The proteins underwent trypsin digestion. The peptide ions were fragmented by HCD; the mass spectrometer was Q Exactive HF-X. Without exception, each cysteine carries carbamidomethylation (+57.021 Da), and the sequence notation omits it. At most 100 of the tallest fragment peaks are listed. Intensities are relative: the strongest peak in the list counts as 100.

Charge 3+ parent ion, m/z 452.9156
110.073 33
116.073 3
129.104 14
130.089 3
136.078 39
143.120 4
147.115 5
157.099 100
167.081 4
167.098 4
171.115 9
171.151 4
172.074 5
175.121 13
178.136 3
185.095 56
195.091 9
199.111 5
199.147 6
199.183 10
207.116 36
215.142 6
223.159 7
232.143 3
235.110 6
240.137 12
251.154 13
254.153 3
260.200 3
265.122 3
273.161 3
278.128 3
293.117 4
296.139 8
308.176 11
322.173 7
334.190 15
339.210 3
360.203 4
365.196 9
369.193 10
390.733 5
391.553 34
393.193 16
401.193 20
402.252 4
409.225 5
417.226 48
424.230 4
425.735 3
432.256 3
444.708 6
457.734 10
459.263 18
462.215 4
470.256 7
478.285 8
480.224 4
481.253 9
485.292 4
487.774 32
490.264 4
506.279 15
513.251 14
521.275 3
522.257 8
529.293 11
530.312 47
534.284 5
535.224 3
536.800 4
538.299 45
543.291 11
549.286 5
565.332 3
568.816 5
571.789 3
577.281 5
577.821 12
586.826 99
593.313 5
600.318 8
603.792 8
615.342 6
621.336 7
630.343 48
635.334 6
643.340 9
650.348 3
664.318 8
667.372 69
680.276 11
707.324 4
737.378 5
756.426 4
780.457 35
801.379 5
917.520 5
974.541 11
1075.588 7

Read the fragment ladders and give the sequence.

Precursor neutral mass is 1355.725 Da (m/z 452.9156, charge state 3+).

y fragments, read from the C-terminus, starting with one water and one proton (19.018):
y1 175.121: +156.103 = R
y3 360.203: +185.082 = perhaps A + N, or G + Q (order unknown)
y4 417.226: +57.023 = G
y5 530.312: +113.086 = L/I
y6 667.372: +137.060 = H
y7 780.457: +113.085 = L/I
y8 917.520: +137.063 = H
y9 974.541: +57.021 = G
y10 1075.588: +101.047 = T
Between the last y ion and the whole peptide (MH+): 281.14 = a gap that this step does not resolve

The b-ion series, read from the N-terminus, with a start of 1.007 (one proton):
b2 185.095: +184.088 = perhaps P + S (order unknown)
b 577.281: +392.186 = a gap that this step does not resolve

From b 185.095, y 1075.588 and the neutral mass: 97.06 = P

Partial sequence: [184.088 Da]PTGHLHLG[185.082 Da]R. L = Leu or Ile.

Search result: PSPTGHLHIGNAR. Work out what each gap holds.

184.088 = PS (calculated 184.085)
185.082 = NA (calculated 185.080)
Total: 1355.706 Da calculated, 1355.725 Da from the precursor.

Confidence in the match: very high
Fragment assignments: 110.073 (imm. H), 143.120 (int(IG-CO)), 157.099 (a2), 167.081 (b2-H2O), 171.115 (int(IG)), 172.074 (int(GN)), 175.121 (y1), 185.095 (b2), 195.091 (int(GH)), 199.111 (int(PT)), 223.159 (int(HL-CO)), 251.154 (int(HL)), 254.153 (a3), 278.128 (int(TGH-H2O)), 296.139 (int(TGH)), 308.176 (int(GHL)), 334.190 (y6 2+), 360.203 (y3), 390.733 (y7 2+), 391.553 (y11 3+), 393.193 (int(PTGH)), 409.225 (int(TGHL)), 417.226 (y4), 459.263 (y8 2+), 487.774 (y9 2+), 490.264 (b10-H2O 2+), 506.279 (int(PTGHL)), 529.293 (y10-H2O 2+), 530.312 (y5), 538.299 (y10 2+), 549.286 (a6), 577.281 (b6), 577.821 (y11-H2O 2+), 586.826 (y11 2+), 621.336 (y12-H2O 2+), 630.343 (y12 2+), 643.340 (int(PTGHLH)), 650.348 (y6-NH3), 667.372 (y6), 780.457 (y7), 917.520 (y8), 974.541 (y9), 1075.588 (y10)